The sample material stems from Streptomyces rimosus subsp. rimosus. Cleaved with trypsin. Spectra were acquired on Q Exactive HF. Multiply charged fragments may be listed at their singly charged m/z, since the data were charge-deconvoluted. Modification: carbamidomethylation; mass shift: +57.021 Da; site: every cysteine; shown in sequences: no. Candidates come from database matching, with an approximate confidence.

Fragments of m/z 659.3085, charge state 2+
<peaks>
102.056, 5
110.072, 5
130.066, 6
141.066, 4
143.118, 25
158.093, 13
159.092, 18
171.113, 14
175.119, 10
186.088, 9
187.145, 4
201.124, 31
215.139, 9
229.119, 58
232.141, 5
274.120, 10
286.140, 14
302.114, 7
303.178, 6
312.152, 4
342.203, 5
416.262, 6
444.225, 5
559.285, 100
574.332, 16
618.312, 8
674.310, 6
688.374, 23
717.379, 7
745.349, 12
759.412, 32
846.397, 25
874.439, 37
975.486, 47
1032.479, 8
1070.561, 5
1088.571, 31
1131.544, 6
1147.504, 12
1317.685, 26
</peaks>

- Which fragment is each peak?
    175.119 y1
  559.285 y5
  674.310 y6
  745.349 y7
  846.397 y8
  1032.479 y9
  1147.504 y10
  171.113 b2
  286.140 b3
  158.093 y1-NH3
  444.225 y4-H2O
  143.118 a2
  102.056 immonium E
  159.092 immonium W

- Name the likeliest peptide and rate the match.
  AVDWTADPGTER, high